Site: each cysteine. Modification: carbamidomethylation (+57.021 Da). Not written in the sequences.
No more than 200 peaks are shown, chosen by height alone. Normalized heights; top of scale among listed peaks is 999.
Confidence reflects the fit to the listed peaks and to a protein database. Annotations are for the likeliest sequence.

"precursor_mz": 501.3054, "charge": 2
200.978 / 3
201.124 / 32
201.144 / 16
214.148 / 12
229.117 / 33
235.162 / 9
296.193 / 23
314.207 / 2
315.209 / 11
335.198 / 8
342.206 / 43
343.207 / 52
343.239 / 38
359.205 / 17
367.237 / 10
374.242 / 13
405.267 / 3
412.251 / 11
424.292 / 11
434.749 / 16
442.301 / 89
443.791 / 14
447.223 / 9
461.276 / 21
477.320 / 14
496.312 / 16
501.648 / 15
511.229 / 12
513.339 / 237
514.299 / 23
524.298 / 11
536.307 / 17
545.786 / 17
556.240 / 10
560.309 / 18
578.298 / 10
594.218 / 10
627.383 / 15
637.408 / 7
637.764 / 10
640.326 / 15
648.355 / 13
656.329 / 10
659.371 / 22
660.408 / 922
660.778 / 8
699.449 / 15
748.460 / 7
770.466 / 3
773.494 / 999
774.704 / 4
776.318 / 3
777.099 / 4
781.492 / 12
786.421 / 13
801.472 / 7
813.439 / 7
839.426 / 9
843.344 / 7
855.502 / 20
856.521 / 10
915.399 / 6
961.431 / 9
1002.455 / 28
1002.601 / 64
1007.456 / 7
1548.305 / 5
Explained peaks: no ion series assigned
Suggested sequence: no reliable match

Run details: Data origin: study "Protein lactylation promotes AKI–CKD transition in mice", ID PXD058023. The sample derives from Mus musculus. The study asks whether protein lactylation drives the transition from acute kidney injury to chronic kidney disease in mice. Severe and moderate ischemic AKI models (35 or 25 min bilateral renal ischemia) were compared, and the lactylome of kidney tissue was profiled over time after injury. Experimental condition: material: kidney. Proteolysis was carried out with trypsin. Data acquired on timsTOF Pro. Fragments with a clear isotope pattern were recalculated as singly charged ions.